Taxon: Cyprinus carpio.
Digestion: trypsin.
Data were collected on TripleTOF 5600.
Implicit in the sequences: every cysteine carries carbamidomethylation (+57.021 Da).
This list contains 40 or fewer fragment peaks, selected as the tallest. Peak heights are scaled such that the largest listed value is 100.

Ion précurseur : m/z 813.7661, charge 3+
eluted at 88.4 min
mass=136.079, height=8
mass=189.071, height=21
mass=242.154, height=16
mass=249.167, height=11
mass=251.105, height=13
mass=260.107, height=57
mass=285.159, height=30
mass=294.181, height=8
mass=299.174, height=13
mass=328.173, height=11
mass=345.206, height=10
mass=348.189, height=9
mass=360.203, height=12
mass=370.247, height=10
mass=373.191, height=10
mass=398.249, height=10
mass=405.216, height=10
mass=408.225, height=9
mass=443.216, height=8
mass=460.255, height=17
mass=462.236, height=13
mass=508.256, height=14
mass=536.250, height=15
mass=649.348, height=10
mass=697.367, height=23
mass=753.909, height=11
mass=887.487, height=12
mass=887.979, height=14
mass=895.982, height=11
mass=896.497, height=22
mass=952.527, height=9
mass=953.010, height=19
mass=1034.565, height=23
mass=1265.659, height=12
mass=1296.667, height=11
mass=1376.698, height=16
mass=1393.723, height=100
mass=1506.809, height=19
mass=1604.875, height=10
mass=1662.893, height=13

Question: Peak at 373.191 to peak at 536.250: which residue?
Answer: That is a gap of 163.059, so it matches tyrosine (Y) (residue mass 163.063).

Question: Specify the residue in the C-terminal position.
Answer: K, lysine.

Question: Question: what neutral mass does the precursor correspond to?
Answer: The value is 2438.276 Da, the product of (m/z − 1.00728) and 3.

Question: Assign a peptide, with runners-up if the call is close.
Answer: GMALYIQGVIPTNAGRFEINFK
How sure: high, 99%

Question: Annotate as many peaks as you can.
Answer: 294.181 (y2) | 408.225 (y3) | 1296.667 (y11) | 1393.723 (y12) | 697.367 (y12^2+) | 1506.809 (y13) | 753.909 (y13^2+) | 1662.893 (y15) | 895.982 (y16^2+) | 952.527 (y17^2+) | 189.071 (b2) | 260.107 (b3) | 373.191 (b4) | 536.250 (b5) | 1376.698 (y12-NH3) | 508.256 (a5) | 285.159 (internal QGV) | 299.174 (internal IQG) | 405.216 (internal YIQ) | 462.236 (internal YIQG)

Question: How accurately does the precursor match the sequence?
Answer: The calculated m/z is 813.7666, so the error is -0.6 ppm.

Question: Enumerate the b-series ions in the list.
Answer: b2, b3, b4 and b5.

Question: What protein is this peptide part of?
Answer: Uncharacterized protein lgals4 isoform X3 (lgals4, A0A9R0BDJ3), residues 2293 to 2314; number of other genes with the same peptide: 2.

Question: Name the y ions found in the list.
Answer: y2, y3, y11, y12, y13, y15, y16 and y17.